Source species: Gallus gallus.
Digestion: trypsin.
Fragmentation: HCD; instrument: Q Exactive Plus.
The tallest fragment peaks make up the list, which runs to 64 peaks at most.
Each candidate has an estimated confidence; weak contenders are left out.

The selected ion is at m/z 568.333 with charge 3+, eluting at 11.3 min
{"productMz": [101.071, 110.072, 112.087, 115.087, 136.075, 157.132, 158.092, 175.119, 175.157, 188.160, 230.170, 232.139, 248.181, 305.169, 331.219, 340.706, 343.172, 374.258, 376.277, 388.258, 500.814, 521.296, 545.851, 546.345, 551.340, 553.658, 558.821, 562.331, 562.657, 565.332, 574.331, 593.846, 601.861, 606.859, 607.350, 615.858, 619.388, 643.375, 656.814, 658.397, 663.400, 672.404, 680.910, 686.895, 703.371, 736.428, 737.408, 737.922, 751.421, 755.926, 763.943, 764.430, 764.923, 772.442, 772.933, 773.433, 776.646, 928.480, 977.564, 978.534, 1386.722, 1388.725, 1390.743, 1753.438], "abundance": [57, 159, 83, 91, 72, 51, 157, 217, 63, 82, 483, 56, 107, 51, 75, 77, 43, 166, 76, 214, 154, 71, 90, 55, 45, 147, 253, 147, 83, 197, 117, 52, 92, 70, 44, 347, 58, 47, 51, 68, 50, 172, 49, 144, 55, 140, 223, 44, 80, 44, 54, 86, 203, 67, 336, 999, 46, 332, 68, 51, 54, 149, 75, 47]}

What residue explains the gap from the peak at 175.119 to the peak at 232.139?
The observed gap, 57.020, agrees with the residue mass of glycine (G), 57.021.

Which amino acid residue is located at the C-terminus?
Arginine, written R.

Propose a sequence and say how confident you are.
(tmt)-TSK(tmt)PQETLQGR (firm)

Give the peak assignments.
175.119 is y1, 232.139 is y2, 574.331 is y5, 703.371 is y6, 928.480 is y8, 643.375 is y9^2+, 686.895 is y10^2+, 331.219 is b1, 388.258 is b3^2+, 500.814 is b5^2+, 565.332 is b6^2+, 615.858 is b7^2+, 672.404 is b8^2+, 736.428 is b9^2+, 158.092 is y1-NH3, 343.172 is y3-NH3, 606.859 is b7-H2O^2+, 607.350 is b7-NH3^2+, 663.400 is b8-H2O^2+, 755.926 is b10-H2O^2+, 562.331 is prec-H2O^3+, 562.657 is prec-NH3^3+, 101.071 is immonium Q, 112.087 is immonium R-NH3, 230.170 is cleaved tag

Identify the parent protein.
Zinc finger ZZ-type and EF-hand domain containing 1 (ZZEF1, A0A8V1AB20), residues 807 to 817.

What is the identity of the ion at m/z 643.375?
m/z 643.375 corresponds to y9^2+, i.e. the last 9 residues (KPQETLQGR), charge 2+.

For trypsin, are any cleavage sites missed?
No site was missed.